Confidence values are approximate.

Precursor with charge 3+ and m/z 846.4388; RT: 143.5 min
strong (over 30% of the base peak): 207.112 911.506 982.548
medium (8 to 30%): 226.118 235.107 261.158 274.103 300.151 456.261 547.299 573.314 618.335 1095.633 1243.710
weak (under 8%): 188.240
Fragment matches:
* 573.31 = y5
* 911.51 = y8 +PQL
* 456.26 = y8^2
* 982.55 = y9 +A
* 1095.63 = y10 +L
* 235.11 = b2 +YA
* 207.11 = a2
* 226.12 = PQ internal
* 261.16 = FL internal
* 274.10 = TGD internal
* 547.30 = PQLHA internal
* 618.34 = PQLHAA internal
Top hit: YATGDEVFLADIFLAPQLHAAFK
P(correct): 0.60

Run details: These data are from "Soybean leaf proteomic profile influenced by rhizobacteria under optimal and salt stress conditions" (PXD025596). The origin of the sample is Glycine max. Soybean seeds were inoculated with the rhizobacteria Rhizobium sp. SL42, Hydrogenophaga sp. SL48, or both, with or without Bradyrhizobium japonicum, and grown under optimal or 150 mM NaCl conditions. Leaf proteomes were compared between inoculated and control plants to study growth promotion and salt stress responses. Sample conditions: material: leaf; setting: growth chamber, vermiculite; time: 28 days after planting. The proteins underwent trypsin digestion. The instrument in this experiment was Q Exactive HF.